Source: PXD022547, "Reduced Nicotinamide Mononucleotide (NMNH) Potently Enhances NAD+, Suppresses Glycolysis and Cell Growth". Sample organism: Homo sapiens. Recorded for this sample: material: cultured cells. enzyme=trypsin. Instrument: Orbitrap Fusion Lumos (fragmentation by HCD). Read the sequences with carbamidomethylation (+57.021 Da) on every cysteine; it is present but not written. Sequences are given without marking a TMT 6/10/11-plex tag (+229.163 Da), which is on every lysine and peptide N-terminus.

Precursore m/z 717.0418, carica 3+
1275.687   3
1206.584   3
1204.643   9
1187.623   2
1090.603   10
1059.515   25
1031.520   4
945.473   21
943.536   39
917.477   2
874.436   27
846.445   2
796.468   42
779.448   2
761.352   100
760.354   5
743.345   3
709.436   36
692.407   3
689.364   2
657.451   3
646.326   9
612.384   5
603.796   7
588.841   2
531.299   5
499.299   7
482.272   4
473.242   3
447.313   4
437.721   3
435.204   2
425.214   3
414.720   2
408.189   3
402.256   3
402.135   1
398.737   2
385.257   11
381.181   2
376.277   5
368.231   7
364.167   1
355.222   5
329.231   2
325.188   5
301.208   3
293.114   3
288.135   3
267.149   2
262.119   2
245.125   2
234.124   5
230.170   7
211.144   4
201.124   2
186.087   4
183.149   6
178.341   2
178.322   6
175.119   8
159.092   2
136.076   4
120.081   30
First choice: ATEN[Deamidated]DIANFFSPLNPIR (prob. 99%)
Modified residues: deamidation on N4 | Monoisotopic mass: 2148.1054 Da | Precursor mass error: -0.9 ppm | Share of listed intensity explained: 86% | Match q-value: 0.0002 | From protein: Heterogeneous nuclear ribonucleoprotein H3 (HNRNPH3, P31942) | Order not shown by the fragments: P15-I16
Fragment matches: 175.119 = y_1 +R | 385.257 = y_3 +PI | 499.299 = y_4 +N | 612.384 = y_5 +L | 709.436 = y_6 +P | 355.222 = y_6(2+) | 796.468 = y_7 +S | 398.737 = y_7(2+) | 943.536 = y_8 +F | 1090.603 = y_9 +F | 1204.643 = y_10 +N | 1275.687 = y_11 +A | 301.208 = b_1 +A | 402.256 = b_2 +T | 531.299 = b_3 +E | 646.326 = b_4 +N[Deamidated] | 761.352 = b_5 +D | 874.436 = b_6 +I | 945.473 = b_7 +A | 1059.515 = b_8 +N | 1206.584 = b_9 +F | 368.231 = y_3-17 | 482.272 = y_4-17 | 692.407 = y_6-17 | 779.448 = y_7-17 | 1187.623 = y_10-17 | 743.345 = b_5-18 | 846.445 = a_6 | 917.477 = a_7 | 1031.520 = a_8 | 183.149 = PL-28 internal | 186.087 = AN internal | 211.144 = PL internal | 234.124 = NF-28 internal | 262.119 = NF internal | 325.188 = PLN internal | 120.081 = immonium F | 230.170 = cleaved tag